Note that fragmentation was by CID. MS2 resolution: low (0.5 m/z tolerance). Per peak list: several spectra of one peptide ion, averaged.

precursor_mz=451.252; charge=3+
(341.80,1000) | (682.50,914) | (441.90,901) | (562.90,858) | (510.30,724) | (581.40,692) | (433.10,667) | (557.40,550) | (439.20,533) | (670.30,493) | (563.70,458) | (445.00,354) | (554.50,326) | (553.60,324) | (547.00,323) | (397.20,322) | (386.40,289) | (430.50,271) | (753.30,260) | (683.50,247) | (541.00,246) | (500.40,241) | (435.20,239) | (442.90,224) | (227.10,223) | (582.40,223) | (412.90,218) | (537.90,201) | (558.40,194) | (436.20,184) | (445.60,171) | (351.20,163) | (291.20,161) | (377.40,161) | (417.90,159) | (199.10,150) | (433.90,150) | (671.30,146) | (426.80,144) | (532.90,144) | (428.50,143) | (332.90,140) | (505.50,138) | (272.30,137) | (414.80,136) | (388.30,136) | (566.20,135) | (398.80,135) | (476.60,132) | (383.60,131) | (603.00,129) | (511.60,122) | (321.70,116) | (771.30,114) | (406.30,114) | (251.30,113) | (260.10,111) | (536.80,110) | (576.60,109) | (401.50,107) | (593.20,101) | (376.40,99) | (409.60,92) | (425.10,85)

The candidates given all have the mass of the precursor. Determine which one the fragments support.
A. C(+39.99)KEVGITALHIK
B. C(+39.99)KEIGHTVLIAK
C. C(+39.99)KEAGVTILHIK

Answer A: C(+39.99)KEVGITALHIK. Count of matched b and y ions: 20 for A, 6 for B and 10 for C.

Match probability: 0.99
Marked peaks: 260.10 y2; 341.80 y6++; 386.40 b7++; 397.20 y3; 426.80 y8++; 445.60 precursor-H2O+++; 476.60 y9++; 510.30 y4; 541.00 y10++; 547.00 b10++; 557.40 b5; 558.40 b5 isotope; 581.40 y5; 582.40 y5 isotope; 670.30 b6; 671.30 b6 isotope; 682.50 y6; 683.50 y6 isotope; 771.30 b7